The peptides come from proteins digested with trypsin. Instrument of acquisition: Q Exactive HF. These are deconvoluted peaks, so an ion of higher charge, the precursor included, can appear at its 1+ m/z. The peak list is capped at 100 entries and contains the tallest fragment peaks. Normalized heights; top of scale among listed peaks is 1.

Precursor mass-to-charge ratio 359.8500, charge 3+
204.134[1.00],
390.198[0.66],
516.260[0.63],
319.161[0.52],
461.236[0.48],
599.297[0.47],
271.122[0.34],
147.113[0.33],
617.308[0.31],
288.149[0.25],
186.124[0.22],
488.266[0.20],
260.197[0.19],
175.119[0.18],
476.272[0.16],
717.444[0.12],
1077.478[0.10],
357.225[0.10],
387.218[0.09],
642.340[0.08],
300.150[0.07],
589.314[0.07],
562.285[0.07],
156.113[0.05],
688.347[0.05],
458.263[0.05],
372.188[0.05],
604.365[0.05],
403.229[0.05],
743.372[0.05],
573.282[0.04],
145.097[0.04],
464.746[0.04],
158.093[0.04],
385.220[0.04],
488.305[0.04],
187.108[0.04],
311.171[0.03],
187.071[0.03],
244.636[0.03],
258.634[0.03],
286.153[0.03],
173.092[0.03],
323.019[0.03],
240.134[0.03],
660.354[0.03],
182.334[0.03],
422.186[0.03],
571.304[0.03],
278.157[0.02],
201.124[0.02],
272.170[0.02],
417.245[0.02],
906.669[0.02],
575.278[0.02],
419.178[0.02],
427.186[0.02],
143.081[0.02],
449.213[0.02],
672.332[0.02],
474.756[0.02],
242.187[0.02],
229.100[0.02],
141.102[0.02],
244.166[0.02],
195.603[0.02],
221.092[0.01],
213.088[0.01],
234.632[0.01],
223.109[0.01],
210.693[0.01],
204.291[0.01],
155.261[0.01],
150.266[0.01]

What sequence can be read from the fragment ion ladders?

For the precursor at m/z 359.8500 in charge state 3+, the neutral mass is 1076.528 Da.

y series (read from the C-terminus; start 19.018, water plus a proton):
y1 147.113: +128.095 = K
y2 204.134: +57.021 = G
y3 319.161: +115.027 = D
y4 390.198: +71.037 = A
y5 461.236: +71.038 = A
y6 562.285: +101.049 = T
From the final y ion to the full peptide (MH+): 515.25 = an unassigned stretch

b ladder as read from the N-terminus, with a proton (1.007) as the base:
b2 288.149: +287.142 = a gap that could be M + R, or T + W
b3 387.218: +99.069 = V
b4 516.260: +129.042 = E
b5 617.308: +101.048 = T
b6 688.347: +71.039 = A

Reading, N- to C-terminus: <gap 287.142>VETAADGK (unresolved stretches are given as masses).

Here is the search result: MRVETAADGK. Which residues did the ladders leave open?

287.142: MR, 287.142 by calculation
The peptide's calculated mass is 1076.528 Da.

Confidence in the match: 99%
Labelled peaks: 143.08 internal-AA; 145.10 internal-TA-CO; 147.11 y1; 173.09 internal-TA; 186.12 y2-H2O; 187.07 internal-AD; 187.11 y2-NH3; 195.60 y4 2+; 204.13 y2; 258.63 b4 2+; 271.12 b2-NH3; 288.15 b2; 300.15 b5-H2O 2+; 319.16 y3; 372.19 y4-H2O; 385.22 internal-RVE; 387.22 b3; 390.20 y4; 461.24 y5; 464.75 y9-H2O 2+; 488.27 a4; 516.26 b4; 562.29 y6; 589.31 a5; 599.30 b5-H2O; 617.31 b5; 660.35 a6; 688.35 b6